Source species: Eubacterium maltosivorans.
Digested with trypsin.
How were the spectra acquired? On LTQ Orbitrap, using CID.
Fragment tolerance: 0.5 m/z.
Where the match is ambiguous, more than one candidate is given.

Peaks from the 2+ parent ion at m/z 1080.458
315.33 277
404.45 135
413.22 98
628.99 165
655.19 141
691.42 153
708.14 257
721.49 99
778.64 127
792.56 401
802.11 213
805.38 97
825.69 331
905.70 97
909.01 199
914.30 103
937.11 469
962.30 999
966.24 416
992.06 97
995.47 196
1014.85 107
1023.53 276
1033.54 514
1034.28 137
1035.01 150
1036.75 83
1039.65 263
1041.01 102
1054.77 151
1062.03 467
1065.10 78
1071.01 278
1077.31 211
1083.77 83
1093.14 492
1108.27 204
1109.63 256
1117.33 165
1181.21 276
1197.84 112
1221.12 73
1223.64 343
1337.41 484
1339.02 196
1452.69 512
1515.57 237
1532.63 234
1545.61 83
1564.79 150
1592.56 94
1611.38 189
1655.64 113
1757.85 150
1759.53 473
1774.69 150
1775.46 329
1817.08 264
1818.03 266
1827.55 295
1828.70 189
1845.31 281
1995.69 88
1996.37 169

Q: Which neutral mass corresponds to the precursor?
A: Neutral mass = 2 × (m/z − 1.00728) = 2158.901 Da.

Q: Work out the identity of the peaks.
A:
- 315.33: y3 +PAK
- 962.30: y10
- 1109.63: y11 +F
- 1223.64: y12 +N
- 1452.69: y14 +ND
- 1759.53: y17 +SGY
- 909.01: y18^2+ +G
- 966.24: y20^2+ +GG
- 1023.53: y21^2+ +D
- 708.14: b8
- 937.11: b10 +ND
- 1532.63: b16
- 1774.69: b18 +NQ
- 1655.64: y16-NH3
- 805.38: b9-NH3
- 1034.28: b11-NH3
- 1515.57: b16-NH3
- 1827.55: b19-H2O
- 1995.69: b21-H2O

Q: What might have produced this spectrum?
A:
  NDGGGSGYNDNFGGGYNQAPAK (firm)

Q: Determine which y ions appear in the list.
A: y3, y10, y11, y12, y14, y17, y18, y20 and y21.

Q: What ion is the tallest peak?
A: At m/z 962.30 the ion is y10, which denotes the last 10 residues (GGGYNQAPAK), charge 1+.

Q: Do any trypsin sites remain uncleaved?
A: Zero.